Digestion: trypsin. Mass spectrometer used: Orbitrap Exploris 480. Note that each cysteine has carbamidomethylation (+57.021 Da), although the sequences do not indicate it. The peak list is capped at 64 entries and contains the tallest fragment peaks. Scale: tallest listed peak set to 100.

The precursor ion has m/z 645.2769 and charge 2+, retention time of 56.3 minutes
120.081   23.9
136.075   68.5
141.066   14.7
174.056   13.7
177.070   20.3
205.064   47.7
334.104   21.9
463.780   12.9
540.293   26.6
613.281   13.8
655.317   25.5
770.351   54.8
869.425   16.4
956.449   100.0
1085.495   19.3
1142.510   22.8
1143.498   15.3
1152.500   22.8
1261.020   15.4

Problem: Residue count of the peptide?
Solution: Residues: 11.

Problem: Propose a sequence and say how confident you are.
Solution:
1) M(ox)GESVDDFFAR, very high

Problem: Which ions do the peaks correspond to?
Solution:
imm F	120.08
b2-CH4SO+	141.07
a2+	177.07
b2+	205.06
b3+	334.10
y4+	540.29
precursor-CH4SO++	613.28
y5+	655.32
y6+	770.35
y7+	869.43
y8+	956.45
y9+	1085.50
y10+	1142.51

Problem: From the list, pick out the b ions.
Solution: b2 and b3.